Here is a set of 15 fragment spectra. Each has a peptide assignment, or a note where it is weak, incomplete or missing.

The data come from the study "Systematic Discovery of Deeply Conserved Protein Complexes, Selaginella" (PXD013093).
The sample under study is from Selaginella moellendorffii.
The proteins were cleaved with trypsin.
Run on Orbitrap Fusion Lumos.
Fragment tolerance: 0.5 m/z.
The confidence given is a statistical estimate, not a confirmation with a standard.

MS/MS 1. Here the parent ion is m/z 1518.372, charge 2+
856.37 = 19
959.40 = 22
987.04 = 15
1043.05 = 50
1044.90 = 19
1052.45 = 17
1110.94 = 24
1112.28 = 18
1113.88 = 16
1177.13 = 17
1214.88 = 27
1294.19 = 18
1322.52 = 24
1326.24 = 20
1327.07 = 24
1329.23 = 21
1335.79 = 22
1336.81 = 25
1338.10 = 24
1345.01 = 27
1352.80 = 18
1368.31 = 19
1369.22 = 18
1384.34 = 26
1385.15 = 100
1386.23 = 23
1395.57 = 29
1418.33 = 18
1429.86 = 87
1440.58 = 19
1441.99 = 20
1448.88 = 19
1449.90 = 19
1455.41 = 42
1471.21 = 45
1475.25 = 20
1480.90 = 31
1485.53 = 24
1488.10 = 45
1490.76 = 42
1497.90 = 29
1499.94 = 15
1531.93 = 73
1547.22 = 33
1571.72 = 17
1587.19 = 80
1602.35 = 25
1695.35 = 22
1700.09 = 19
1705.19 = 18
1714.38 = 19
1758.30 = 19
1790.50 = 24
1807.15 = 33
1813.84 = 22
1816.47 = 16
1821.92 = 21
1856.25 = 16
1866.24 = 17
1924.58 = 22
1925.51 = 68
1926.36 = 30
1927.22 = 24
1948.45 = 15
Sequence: not identified

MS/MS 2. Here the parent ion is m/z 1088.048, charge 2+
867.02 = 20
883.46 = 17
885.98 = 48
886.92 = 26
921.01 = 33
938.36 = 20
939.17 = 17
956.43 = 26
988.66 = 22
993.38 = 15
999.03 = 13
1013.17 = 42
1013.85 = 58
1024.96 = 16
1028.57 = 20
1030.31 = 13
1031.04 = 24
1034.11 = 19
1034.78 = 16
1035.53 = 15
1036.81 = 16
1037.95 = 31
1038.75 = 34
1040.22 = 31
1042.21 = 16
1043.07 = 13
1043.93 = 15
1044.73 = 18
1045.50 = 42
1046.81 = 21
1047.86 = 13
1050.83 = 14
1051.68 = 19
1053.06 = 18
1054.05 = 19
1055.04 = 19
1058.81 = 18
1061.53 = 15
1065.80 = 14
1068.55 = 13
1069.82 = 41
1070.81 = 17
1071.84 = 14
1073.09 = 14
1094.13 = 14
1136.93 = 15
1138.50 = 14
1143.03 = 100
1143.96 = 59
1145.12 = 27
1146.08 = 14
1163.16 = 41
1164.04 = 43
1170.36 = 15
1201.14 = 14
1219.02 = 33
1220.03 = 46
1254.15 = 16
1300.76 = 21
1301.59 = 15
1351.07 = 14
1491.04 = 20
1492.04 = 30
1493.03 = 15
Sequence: unassigned

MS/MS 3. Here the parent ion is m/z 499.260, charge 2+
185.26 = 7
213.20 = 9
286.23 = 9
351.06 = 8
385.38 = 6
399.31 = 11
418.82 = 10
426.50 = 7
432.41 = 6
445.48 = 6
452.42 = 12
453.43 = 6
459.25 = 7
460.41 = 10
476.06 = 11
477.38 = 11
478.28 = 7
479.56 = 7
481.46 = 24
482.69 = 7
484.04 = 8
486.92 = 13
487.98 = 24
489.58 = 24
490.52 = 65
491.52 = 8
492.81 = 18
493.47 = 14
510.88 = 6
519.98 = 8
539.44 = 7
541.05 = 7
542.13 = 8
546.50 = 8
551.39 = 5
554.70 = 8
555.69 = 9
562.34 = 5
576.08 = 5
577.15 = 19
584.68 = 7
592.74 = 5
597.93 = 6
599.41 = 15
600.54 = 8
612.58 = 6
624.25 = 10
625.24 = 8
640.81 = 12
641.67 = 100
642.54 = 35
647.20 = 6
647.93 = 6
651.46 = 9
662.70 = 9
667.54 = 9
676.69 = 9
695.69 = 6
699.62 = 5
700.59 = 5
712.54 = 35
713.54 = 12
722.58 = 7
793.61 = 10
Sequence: no reliable match

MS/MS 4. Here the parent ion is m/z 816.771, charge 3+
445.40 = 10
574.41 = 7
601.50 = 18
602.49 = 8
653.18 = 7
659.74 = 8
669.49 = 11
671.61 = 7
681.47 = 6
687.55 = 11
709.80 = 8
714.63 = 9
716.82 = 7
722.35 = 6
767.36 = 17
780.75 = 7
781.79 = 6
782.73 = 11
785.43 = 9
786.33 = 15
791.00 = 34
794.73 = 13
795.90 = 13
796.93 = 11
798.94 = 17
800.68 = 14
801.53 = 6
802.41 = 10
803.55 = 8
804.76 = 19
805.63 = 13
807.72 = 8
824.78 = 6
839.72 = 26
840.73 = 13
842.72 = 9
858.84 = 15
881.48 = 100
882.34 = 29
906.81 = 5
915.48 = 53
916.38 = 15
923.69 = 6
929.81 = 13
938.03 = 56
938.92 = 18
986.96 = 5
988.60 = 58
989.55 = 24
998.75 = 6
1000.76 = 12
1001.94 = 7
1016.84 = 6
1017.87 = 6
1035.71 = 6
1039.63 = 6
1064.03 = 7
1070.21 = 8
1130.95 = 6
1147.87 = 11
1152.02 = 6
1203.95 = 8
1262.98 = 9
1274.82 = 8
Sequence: unassigned

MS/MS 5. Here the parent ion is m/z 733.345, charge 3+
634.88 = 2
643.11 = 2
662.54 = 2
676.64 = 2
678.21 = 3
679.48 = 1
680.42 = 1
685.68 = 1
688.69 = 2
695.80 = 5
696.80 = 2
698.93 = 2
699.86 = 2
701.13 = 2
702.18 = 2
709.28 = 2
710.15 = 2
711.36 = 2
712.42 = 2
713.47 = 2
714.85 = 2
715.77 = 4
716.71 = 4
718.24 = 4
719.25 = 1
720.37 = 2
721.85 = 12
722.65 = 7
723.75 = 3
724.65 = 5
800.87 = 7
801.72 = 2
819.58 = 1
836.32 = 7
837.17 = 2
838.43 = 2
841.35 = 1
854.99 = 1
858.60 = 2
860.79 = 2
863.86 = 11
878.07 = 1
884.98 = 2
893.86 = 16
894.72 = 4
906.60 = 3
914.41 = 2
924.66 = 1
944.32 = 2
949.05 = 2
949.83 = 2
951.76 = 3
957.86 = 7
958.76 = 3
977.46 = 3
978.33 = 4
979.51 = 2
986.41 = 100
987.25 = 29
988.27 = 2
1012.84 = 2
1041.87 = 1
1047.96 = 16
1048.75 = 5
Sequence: NLGQDAFESFLDHTYLGDR
Reliability: 55%
Identified fragments:
  893.86 y15^2+
  986.41 y17^2+ +GQ

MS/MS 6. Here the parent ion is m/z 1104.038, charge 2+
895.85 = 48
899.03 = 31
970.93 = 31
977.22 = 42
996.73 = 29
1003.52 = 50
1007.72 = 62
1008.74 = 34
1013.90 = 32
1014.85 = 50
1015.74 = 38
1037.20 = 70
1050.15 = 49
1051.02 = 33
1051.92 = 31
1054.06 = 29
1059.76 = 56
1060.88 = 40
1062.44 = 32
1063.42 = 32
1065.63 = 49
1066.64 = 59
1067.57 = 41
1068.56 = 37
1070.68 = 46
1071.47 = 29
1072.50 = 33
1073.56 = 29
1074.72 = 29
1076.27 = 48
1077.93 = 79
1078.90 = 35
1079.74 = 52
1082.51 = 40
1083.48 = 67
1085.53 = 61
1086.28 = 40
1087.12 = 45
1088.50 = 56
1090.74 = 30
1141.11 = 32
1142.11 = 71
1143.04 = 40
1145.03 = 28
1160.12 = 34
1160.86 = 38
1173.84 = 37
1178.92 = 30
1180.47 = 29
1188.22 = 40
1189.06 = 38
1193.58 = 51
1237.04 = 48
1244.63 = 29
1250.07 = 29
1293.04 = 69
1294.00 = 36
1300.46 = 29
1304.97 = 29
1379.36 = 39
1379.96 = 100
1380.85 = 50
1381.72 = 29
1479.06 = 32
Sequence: LGSSGVDIVSVDWTVDMAEAR
Reliability: 40%
Identified fragments:
  1193.58 y10
  1293.04 y11 +V
  1379.96 y12 +S
  1479.06 y13 +V
  1014.85 b11
  996.73 b11-H2O
  1015.74 b11 13C
  1294.00 y11 13C
  1380.85 y12 13C

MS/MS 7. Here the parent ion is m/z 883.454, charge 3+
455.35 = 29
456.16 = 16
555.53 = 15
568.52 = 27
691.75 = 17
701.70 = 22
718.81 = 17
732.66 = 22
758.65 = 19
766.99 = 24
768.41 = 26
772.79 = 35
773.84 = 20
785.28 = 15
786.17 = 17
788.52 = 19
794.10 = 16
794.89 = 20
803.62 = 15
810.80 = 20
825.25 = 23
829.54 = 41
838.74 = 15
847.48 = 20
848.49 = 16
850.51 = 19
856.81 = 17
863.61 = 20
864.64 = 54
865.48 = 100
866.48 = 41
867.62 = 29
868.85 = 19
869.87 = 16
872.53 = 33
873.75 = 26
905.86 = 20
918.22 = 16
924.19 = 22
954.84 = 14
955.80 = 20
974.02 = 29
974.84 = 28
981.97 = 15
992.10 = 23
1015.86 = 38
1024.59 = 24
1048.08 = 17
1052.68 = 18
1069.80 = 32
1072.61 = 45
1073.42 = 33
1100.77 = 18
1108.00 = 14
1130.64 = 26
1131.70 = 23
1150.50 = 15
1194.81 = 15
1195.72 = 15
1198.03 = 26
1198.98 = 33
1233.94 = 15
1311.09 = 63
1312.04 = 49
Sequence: no reliable match

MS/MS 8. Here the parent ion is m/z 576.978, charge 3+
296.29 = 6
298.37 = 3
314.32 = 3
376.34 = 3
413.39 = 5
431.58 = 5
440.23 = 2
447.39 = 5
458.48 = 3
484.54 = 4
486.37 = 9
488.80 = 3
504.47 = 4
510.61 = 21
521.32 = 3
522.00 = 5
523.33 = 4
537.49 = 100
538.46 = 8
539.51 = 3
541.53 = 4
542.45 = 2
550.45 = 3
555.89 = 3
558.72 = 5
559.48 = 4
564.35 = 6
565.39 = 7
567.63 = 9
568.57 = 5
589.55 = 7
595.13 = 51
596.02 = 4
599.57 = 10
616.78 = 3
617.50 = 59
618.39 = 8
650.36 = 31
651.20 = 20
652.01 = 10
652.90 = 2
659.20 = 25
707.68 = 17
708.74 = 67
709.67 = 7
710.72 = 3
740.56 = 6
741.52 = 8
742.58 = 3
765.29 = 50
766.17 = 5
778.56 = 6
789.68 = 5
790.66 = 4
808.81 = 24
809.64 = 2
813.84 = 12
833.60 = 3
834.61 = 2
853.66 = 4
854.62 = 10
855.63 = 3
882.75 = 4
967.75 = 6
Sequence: LSIVQPDDWHLHLR
Reliability: 98%
Share of listed intensity explained: 48%
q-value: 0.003
Order not shown by the fragments: P6-D7, D8-R14
Identified fragments:
  488.80 y7^2+
  595.13 y9^2+ +PD
  659.20 y10^2+ +Q
  708.74 y11^2+ +V
  765.29 y12^2+ +I
  510.61 y12^3+
  808.81 y13^2+ +S
  314.32 b3 +LSI
  413.39 b4 +V
  537.49 y8-H2O^2+
  523.33 b5-H2O

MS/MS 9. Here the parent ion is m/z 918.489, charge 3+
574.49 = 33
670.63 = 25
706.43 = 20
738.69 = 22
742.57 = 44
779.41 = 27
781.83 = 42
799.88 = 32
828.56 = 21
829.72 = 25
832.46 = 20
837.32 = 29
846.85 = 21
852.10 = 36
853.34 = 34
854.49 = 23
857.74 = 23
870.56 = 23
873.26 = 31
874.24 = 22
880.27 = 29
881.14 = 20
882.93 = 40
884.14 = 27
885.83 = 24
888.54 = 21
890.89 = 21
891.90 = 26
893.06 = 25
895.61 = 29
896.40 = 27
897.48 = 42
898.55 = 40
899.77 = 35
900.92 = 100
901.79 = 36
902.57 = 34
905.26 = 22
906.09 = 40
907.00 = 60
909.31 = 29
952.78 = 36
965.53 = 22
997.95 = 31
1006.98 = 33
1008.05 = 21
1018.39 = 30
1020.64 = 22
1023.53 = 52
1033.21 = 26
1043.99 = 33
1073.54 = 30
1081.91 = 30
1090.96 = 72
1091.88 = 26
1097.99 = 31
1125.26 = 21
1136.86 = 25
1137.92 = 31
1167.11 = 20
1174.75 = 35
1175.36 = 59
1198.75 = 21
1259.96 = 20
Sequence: RLELSSVWALLAAFDEPLPAPADGSK
Reliability: 65%
Identified fragments:
  574.49 y6
  742.57 y8 +PA
  952.78 y10 +PL
  799.88 y16^2+
  670.63 b12^2+
  837.32 b15^2+ +AFD
  1006.98 b18^2+ +EPL
  1090.96 b20^2+ +PA
  1174.75 b22^2+ +PA
  1081.91 y11 or b20-H2O^2+

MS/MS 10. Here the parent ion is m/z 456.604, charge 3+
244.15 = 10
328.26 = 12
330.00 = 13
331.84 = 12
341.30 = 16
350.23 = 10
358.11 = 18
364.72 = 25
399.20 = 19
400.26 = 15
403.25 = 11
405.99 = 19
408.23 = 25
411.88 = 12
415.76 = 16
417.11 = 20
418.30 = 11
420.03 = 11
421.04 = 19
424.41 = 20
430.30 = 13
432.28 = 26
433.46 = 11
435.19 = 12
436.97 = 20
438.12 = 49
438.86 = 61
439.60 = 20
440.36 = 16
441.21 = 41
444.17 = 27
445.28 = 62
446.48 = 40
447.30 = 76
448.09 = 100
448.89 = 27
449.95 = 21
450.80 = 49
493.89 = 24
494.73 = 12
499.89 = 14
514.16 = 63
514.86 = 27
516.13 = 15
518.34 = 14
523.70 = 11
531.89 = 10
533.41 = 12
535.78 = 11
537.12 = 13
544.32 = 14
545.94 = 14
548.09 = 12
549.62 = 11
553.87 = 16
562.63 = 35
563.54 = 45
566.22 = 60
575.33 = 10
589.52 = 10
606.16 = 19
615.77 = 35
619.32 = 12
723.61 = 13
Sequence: no peptide assigned

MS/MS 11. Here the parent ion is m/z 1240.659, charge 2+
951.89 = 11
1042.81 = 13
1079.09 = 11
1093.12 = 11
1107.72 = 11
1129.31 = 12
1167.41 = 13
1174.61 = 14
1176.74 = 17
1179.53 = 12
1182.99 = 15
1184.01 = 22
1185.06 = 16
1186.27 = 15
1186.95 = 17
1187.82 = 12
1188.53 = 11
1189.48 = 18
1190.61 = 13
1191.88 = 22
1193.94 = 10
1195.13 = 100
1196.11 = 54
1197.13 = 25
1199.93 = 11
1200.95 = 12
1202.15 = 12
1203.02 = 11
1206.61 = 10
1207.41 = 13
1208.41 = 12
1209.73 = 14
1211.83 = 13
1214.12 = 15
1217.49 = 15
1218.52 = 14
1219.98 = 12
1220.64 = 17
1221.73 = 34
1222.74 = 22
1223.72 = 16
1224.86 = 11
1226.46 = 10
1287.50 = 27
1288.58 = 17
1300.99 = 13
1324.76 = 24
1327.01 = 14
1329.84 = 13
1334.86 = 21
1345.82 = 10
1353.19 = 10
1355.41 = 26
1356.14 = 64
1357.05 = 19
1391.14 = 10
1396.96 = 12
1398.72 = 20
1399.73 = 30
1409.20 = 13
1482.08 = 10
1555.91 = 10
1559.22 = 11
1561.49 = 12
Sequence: unassigned

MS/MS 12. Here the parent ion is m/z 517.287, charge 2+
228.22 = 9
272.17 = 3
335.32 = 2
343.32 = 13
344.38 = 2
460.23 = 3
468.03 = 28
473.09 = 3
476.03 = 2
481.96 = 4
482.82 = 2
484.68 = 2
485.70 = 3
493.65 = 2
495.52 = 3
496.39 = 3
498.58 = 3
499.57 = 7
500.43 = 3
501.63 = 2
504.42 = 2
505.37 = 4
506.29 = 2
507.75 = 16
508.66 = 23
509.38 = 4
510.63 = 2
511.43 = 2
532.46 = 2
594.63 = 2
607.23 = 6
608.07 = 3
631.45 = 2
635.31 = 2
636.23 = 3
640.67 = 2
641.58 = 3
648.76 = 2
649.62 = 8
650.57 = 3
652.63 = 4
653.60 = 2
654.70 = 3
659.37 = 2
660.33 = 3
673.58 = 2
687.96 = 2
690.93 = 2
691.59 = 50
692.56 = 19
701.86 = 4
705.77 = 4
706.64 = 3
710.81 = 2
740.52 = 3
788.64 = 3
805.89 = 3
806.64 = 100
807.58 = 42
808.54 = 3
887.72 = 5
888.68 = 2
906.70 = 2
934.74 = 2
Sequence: VKDPNSVFK
Reliability: 90%
Share of listed intensity explained: 65%
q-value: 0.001
Order not shown by the fragments: P4-S6
Identified fragments:
  691.59 y6
  806.64 y7 +D
  468.03 y8^2+ +K
  228.22 b2 +VK
  343.32 b3 +D
  641.58 b6 +PNS
  740.52 b7 +V
  887.72 b8 +F
  788.64 y7-H2O
  508.66 precursor-H2O^2+
  692.56 y6 13C
  807.58 y7 13C
  888.68 b8 13C

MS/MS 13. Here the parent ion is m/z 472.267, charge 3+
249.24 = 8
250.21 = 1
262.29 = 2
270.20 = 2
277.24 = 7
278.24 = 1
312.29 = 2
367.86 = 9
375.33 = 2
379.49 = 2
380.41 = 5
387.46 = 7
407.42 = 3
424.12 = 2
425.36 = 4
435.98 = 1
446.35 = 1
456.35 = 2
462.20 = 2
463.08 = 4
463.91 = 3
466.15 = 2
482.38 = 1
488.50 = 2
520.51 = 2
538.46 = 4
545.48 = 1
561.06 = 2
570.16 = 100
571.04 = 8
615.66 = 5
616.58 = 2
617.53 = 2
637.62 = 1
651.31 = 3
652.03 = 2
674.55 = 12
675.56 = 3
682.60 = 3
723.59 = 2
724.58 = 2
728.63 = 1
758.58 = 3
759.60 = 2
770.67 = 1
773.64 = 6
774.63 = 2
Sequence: unidentified

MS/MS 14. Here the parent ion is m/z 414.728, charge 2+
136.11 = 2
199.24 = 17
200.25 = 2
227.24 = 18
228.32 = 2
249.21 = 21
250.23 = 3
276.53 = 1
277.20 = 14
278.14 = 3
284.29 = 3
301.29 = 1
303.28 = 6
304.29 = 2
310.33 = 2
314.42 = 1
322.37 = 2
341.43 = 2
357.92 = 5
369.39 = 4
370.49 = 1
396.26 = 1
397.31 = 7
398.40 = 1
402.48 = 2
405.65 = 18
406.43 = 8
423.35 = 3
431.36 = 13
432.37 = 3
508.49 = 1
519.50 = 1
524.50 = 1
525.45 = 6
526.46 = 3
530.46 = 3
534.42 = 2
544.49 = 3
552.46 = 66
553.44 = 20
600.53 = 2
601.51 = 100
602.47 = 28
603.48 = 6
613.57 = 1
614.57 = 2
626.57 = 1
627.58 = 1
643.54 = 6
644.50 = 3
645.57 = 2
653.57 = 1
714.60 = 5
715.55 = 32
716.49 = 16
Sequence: no reliable match

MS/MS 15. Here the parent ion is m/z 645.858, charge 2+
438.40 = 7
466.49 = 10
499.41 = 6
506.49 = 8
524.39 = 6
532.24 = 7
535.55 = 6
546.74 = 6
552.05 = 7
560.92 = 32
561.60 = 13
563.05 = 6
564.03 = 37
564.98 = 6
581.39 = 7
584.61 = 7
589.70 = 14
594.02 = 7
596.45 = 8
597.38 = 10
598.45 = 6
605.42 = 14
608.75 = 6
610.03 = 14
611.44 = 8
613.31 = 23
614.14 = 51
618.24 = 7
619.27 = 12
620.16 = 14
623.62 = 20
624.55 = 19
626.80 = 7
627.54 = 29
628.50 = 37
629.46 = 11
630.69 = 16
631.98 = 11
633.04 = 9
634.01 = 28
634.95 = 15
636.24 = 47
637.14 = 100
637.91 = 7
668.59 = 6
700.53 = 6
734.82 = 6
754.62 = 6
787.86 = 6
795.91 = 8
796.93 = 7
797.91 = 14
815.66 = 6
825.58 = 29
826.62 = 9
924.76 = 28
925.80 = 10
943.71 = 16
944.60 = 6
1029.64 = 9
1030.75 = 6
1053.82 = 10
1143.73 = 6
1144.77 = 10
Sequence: LGPVVSDGQYKK
Reliability: 65%
Identified fragments:
  623.62 y5
  825.58 y7 +SD
  924.76 y8 +V
  560.92 y10^2+ +PV
  589.70 y11^2+ +G
  466.49 b5
  668.59 b7 +SD
  1144.77 b11
  605.42 y5-H2O
  535.55 b6-H2O
  637.14 precursor-H2O^2+
  826.62 y7 13C
  925.80 y8 13C